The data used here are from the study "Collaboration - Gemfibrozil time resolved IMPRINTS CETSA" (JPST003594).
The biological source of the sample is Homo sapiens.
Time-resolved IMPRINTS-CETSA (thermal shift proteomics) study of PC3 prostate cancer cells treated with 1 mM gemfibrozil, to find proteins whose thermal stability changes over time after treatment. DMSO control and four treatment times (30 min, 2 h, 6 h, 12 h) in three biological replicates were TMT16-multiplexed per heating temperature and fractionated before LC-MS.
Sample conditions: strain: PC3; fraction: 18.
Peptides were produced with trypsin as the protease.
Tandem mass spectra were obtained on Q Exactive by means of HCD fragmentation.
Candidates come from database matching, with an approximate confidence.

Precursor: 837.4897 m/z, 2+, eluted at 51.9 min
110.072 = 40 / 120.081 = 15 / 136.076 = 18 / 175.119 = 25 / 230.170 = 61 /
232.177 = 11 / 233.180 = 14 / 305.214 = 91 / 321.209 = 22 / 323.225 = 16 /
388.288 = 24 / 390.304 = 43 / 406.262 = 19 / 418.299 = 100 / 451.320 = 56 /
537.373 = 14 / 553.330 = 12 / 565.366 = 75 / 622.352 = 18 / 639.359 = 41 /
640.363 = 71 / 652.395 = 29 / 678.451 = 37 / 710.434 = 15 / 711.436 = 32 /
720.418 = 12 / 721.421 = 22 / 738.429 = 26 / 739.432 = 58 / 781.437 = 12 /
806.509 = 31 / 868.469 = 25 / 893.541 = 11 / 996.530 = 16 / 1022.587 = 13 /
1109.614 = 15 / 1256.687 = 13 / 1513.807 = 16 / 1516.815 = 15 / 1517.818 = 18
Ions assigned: 451.320 (y1) | 652.395 (y3) | 781.437 (y4) | 868.469 (y5) | 996.530 (y6) | 1256.687 (y8) | 418.299 (b1) | 565.366 (b2) | 678.451 (b3) | 806.509 (b4) | 893.541 (b5) | 1022.587 (b6) | 1109.614 (b7) | 390.304 (a1) | 537.373 (a2) | 120.081 (imm F) | 305.214 (intact tag)
Match: [+304.2071]-LFLQSESNK[+304.2071] [99%]
Modifications: a TMTpro tag on the N-terminus and a TMTpro tag on K9
Chemical formula: C63[13C]14H126N14[15N]4O22
Theoretical neutral mass: 1672.9645 Da
Precursor error: +0.2 ppm
Species: Homo sapiens
Measured neutral mass: 1672.965 Da
Order not fixed by the main ion series: none